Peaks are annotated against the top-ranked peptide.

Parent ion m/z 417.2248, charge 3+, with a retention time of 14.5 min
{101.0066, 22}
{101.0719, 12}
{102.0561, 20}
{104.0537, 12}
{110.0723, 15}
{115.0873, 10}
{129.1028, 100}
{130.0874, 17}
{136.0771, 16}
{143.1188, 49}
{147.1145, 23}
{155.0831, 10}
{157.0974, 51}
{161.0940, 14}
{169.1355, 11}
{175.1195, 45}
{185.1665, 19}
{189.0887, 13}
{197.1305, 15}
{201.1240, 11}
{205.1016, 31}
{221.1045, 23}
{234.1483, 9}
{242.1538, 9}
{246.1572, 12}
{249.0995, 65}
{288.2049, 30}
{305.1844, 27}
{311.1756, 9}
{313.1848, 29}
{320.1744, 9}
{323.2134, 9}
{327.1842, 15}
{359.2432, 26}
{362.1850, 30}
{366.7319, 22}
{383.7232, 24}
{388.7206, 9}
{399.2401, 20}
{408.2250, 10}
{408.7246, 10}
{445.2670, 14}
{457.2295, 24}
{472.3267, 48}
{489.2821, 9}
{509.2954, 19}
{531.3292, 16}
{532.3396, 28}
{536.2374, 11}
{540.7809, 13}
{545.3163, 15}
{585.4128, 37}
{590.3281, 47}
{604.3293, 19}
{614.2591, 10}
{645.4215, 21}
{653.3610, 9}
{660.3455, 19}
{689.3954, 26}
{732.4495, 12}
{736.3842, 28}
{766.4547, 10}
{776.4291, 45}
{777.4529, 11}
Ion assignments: y1+ = 147.1145; y4+ = 489.2821; y5+ = 590.3281; y6+ = 689.3954; y7+ = 776.4291; y7++ = 388.7206; y8++ = 445.2670; y10++ = 509.2954; b7+ = 660.3455; y1-H2O+ = 129.1028; y1-NH3+ = 130.0874; a2+ = 205.1016; imm(E) = 102.0561; imm(M) = 104.0537
Suggested sequence: TMGALSVTGREK
P(correct): 0.99
Also possible: -
Modifications: none | Elemental formula: C51H92N16O18S | Precursor error: +2.4 ppm | Matched intensity: 28% | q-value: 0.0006 | Neutral mass: 1248.653 Da | Order not shown by the fragments: T1-M2, G3-A4, G9-E11

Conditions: The specimen is from Desulfofundulus sp. TPOSR. Recorded for this sample: strain: TPOSR (DSM 110707); genome: GCF_011393055.1; material: cells; treatment: lactate (20 mM) as electron donor; time: mid-exponential phase. Proteins were cut into peptides with trypsin. The instrument in this experiment was Orbitrap Exploris 480; ions were fragmented by HCD.